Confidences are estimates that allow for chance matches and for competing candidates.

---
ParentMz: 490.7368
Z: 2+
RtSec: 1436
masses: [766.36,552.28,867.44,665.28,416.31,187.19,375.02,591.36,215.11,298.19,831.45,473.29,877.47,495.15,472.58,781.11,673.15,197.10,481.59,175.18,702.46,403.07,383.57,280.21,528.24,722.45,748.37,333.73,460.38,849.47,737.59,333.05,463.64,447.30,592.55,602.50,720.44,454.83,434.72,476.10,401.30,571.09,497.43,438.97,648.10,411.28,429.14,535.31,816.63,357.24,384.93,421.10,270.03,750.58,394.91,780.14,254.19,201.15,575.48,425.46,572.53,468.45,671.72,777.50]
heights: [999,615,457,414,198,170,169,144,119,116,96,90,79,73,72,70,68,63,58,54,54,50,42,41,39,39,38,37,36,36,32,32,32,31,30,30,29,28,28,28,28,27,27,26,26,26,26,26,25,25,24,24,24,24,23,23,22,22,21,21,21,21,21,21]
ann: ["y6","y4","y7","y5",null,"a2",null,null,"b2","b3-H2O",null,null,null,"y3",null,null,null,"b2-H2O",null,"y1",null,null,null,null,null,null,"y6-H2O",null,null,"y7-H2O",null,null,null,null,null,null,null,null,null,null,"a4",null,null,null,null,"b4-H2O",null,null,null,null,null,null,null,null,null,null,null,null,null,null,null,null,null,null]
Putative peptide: ITTLGC[+57.0215]C[+57.0215]R (99%)
Modified residues: carbamidomethylation on C6 and carbamidomethylation on C7 | Calculated mass: 979.4579 Da | Bonds covered: 6 of 7

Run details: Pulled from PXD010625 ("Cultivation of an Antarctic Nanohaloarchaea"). Recorded for this sample: run type: fraction series; organism: Candidatus Nanohaloarchaeum antarcticus with Halorubrum lacusprofundi (enrichment co-culture); material: cells (whole cell protein extract); extract: SDS-PAGE gel slice, in-gel trypsin digest; fraction: gel slice 175-315 kDa. The proteins underwent trypsin digestion. Data acquired on Orbitrap Fusion Lumos. Expect fragment mass errors of up to 0.5 m/z.